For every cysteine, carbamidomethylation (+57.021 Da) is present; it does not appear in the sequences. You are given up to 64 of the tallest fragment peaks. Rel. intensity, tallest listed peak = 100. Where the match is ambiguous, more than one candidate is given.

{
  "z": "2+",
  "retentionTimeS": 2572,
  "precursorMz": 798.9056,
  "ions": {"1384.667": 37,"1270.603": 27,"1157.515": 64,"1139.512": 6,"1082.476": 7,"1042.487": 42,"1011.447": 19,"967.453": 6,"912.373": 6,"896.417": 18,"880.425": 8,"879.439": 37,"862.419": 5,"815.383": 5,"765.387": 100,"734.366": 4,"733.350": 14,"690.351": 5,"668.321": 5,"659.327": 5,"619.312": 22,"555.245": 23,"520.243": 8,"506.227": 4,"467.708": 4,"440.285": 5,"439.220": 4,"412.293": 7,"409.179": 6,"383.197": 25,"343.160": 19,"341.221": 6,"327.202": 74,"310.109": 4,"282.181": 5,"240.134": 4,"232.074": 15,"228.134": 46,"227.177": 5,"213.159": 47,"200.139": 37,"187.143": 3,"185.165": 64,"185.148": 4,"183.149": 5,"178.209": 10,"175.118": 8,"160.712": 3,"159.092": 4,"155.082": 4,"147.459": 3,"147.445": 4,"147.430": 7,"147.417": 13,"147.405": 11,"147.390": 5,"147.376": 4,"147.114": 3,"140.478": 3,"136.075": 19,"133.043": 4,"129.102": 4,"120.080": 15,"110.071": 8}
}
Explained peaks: 383.197 [y4]; 555.245 [y6 +GD]; 668.321 [y7 +L]; 765.387 [y8 +P]; 879.439 [y9 +N]; 1042.487 [y10 +Y]; 1157.515 [y11 +D]; 1270.603 [y12 +L]; 1384.667 [y13 +N]; 213.159 [b2 +VL]; 327.202 [b3 +N]; 440.285 [b4 +L]; 228.134 [y3-H2O]; 862.419 [y9-NH3]; 1139.512 [y11-H2O]; 815.383 [b7-NH3]; 185.165 [a2]; 412.293 [a4]; 310.109 [GDH internal]; 341.221 [LNL internal]; 343.160 [NLD internal]; 409.179 [GDHV internal]; 506.227 [NLDY internal]; 520.243 [PLGDH internal]; 619.312 [PLGDHV internal]; 110.071 [immonium H]; 136.075 [immonium Y]
Ranking:
1. VLNLDYNPLGDHVAG (99%)
Modified residues: none; Molecular formula: C71H109N19O23; Mass error: +1.4 ppm; Bond coverage: 9 of 14; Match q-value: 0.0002; Precursor neutral mass: 1595.797 Da; Cleavage: one end was not made by the enzyme

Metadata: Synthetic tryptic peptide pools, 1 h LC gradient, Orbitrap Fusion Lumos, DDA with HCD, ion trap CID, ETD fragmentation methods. Recorded for this sample: run type: standard; material: synthetic tryptic peptide pool. Frag. method: HCD. Sample: chemically synthesised peptides.